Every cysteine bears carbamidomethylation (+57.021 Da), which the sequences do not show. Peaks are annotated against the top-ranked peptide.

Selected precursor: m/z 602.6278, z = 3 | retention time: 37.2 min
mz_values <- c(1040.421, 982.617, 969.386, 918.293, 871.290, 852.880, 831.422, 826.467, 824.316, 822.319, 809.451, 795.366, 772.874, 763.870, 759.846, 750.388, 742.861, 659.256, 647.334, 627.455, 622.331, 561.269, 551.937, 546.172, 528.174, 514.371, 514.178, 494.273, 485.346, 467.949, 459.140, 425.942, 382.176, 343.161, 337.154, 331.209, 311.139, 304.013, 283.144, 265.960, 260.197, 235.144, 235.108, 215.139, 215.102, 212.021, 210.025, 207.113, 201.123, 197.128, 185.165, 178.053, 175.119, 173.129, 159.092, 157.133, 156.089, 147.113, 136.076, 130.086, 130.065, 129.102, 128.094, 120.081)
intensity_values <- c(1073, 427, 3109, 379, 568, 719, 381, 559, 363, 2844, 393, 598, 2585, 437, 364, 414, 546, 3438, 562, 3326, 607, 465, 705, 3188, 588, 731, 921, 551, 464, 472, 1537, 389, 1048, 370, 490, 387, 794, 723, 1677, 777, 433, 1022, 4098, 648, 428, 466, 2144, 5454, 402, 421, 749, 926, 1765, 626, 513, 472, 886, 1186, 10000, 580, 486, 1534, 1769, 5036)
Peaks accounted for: imm. F at 120.08, imm. Y at 136.08, y1 at 175.12, a2 at 235.14, y4 at 514.37, y5 at 627.46, y8 at 982.62
Call: YVGGQEHFAHLLILR with an iron(III) ion in place of three protons (+52.911 Da); the site is not settled (40%); anything else (60%)
Precursor neutral mass: 1804.862 Da

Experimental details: The analysed material came from Homo sapiens. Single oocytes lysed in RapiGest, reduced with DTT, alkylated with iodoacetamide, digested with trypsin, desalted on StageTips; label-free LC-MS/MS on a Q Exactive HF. Sample conditions: material: oocyte (single cell); time: metaphase II; treatment: in vitro maturation. For digestion, trypsin was used. Tandem mass spectra were obtained on Q Exactive HF by means of HCD fragmentation.